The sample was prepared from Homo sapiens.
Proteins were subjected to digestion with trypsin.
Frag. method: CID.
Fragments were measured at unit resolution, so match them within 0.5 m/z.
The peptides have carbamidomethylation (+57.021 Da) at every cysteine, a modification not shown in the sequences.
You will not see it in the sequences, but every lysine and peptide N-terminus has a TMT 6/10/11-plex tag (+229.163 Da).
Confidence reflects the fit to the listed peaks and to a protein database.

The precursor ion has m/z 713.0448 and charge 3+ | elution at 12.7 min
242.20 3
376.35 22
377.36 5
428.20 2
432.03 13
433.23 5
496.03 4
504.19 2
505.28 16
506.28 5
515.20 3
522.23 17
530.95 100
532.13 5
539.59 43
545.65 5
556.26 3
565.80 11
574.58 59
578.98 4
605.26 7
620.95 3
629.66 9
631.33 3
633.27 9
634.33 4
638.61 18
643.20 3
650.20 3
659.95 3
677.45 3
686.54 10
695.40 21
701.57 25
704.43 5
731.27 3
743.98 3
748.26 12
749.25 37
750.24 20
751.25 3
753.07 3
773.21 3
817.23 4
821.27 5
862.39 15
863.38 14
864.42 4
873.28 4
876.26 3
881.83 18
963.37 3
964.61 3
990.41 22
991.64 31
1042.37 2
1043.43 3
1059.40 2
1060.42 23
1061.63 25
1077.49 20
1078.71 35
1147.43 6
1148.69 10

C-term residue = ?
Lysine, written K.

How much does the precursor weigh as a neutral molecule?
By the relation M = (m/z − 1.00728) × 3, M is 2136.113 Da.

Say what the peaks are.
y1 +K 376.35
y2 +E 505.28
y3 +Q 633.27
y4 +D 748.26
y5 +Q 876.26
y6 +S 963.37
y7 +P 1060.42
y7++ 530.95
y8 +S 1147.43
y8++ 574.58
y9++ +Q 638.61
b4 650.20
b5 +V 749.25
b6 +L 862.39
b7 +Q 990.41
b8 +S 1077.49
b8++ 539.59
b10++ +PS 631.33
b11++ +Q 695.40
b14++ +DQE 881.83
y7-NH3 1043.43
y7-NH3++ or y7-H2O++ 522.23
y9-NH3++ or y9-H2O++ 629.66
b11-H2O++ or y10-NH3++ 686.54
y1 isotope 377.36
y2 isotope 506.28
y3 isotope 634.33
b5 isotope 750.24

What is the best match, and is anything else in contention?
FSEGVLQSPSQDQEK
P(correct): 99%
Other possibilities: none found

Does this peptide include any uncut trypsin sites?
Count: 0.

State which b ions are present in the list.
b4, b5, b6, b7, b8, b10, b11 and b14.

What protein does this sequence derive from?
182 kDa tankyrase-1-binding protein (TNKS1BP1, Q9C0C2), residues 428 to 442.